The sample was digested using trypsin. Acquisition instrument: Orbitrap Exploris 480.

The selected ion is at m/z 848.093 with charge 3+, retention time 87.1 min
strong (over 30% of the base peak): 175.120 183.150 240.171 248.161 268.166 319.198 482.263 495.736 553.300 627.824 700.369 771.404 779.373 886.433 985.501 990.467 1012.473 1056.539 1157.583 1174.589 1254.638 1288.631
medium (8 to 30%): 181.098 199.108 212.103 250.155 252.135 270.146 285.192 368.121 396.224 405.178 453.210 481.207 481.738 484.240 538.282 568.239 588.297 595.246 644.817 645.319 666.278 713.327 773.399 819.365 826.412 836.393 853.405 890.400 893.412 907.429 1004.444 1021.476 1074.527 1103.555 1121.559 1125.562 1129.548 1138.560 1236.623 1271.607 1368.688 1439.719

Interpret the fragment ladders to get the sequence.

The 3+ precursor ion, m/z 848.093, has neutral mass 2541.257 Da.

From a start of water plus a proton (19.018), the y ions read from the C-terminal end:
y2 248.161: +229.143 = maybe K + T; order not shown
y3 319.198: +71.037 = A
y4 482.263: +163.065 = Y
y5 553.300: +71.037 = A
y6 700.369: +147.069 = F
y7 771.404: +71.035 = A
y8 886.433: +115.029 = tentatively D
y9 985.501: +99.068 = V
y10 1056.539: +71.038 = A
y11 1157.583: +101.044 = T
y12 1254.638: +97.055 = P
y13 1368.688: +114.050 = N
y14 1439.719: +71.031 = A
From the final y ion to the full peptide (MH+): 1102.55 = an unassigned stretch

For the b series, read from the N-terminus and start from a proton (1.007):
b ion 268.166: +267.159 = an unassigned stretch
b ion 396.224: +128.058 = Q
b ion 853.405: +457.181 = an unassigned stretch
b ion 990.467: +137.062 = H
b ion 1103.555: +113.088 = L/I
b ion 1174.589: +71.034 = A
b ion 1288.631: +114.042 = N

These singly charged ions give only part of the sequence: {267.159}Q{457.181}HLANPTAV{115.029}AFAYA{229.143}. L = Leu or Ile.

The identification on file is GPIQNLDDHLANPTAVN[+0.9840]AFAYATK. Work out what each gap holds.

267.159 = GPI (calculated 267.158)
457.181 = NLDD (calculated 457.181)
115.029 = N[+0.9840] (calculated 115.027)
229.143 = TK (calculated 229.143)
The whole peptide comes to 2541.250 Da, against 2541.257 measured.

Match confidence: confident, 99%
Explained peaks: internal PT-H2O at 181.098, internal PT at 199.108, internal NP at 212.103, a3 at 240.171, y2 at 248.161, b3-H2O at 250.155, internal PTA-H2O at 252.135, b3 at 268.166, internal PTA at 270.146, y3 at 319.198, internal DDH at 368.121, b4 at 396.224, internal N[+0.9840]AFA at 405.178, internal LDDH at 481.207, y4 at 482.263, internal PTAVN[+0.9840] at 484.240, b9++ at 495.736, y5 at 553.300, y12++ at 627.824, b12++ at 644.817, b12++ iso1 at 645.319, y6 at 700.369, y7 at 771.404, b8 at 853.405, y8 at 886.433, y9 at 985.501, b9 at 990.467, y10 at 1056.539, b10 at 1103.555, y21-NH3++ at 1129.548, y11 at 1157.583, b11 at 1174.589, y12-H2O at 1236.623, y12 at 1254.638, b12-NH3 at 1271.607, b12 at 1288.631, y13 at 1368.688, y14 at 1439.719